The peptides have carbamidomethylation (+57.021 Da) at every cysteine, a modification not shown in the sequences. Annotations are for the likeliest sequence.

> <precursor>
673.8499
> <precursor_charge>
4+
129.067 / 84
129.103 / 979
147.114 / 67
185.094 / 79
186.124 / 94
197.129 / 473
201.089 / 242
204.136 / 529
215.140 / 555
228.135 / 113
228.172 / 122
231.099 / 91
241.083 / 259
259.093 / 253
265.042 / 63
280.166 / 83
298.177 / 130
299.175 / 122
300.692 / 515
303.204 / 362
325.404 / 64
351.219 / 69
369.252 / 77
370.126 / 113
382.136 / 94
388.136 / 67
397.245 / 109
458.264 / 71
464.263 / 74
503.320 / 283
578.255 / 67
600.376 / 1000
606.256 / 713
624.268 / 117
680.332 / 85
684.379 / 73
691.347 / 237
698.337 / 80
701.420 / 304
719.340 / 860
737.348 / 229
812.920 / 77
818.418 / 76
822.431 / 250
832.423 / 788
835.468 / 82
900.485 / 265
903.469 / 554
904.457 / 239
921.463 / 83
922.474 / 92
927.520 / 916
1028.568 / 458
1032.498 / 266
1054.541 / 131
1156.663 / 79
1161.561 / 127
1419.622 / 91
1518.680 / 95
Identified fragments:
  147.114 y1 +K
  204.136 y2 +G
  303.204 y3 +V
  503.320 y5 +SL
  600.376 y6 +P
  300.692 y6++
  701.420 y7 +T
  351.219 y7++
  927.520 y9 +PE
  464.263 y9++
  1028.568 y10 +T
  1156.663 y11 +K
  624.268 b5
  737.348 b6 +L
  921.463 b8 +LA
  698.337 b18+++
  129.103 y1-H2O
  186.124 y2-H2O
  684.379 y13-NH3++
  812.920 y15-H2O++
  606.256 b5-H2O
  719.340 b6-H2O
  832.423 b7-H2O
  903.469 b8-H2O
  1032.498 b9-H2O
  1161.561 b10-H2O
  1419.622 b12-H2O
  1518.680 b13-H2O
  215.140 a2
  185.094 PS internal
  201.089 AE internal
  228.172 VK internal
  231.099 ET internal
  241.083 EE-H2O internal
  259.093 EE internal
  280.166 PSL-H2O internal
  298.177 PSL internal
  370.126 EEE-H2O internal
  382.136 DEH internal
  388.136 EEE internal
  397.245 PSLV internal
  458.264 EVKT internal
  922.474 b8 13C
Best hit: EIDEHLLAEEEEVKTPETPSLVGK (99%)
Modified residues: none | Chemical formula: C117H190N28O44 | Error: +7.9 ppm | Measured neutral mass: 2691.370 Da | Order not fixed by the main ion series: E1-H5, L7-A8, E9-V13, P16-E17, S20-L21

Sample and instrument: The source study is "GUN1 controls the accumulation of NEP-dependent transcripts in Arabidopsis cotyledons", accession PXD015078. The analysed material came from Arabidopsis thaliana. Recorded for this sample: strain: Col-0; genotype: wild type; material: seedlings (cotyledons); treatment: lincomycin; time: 6 days after sowing; extract: soluble protein fraction. For digestion, trypsin was used. Instrument for these spectra: Q Exactive.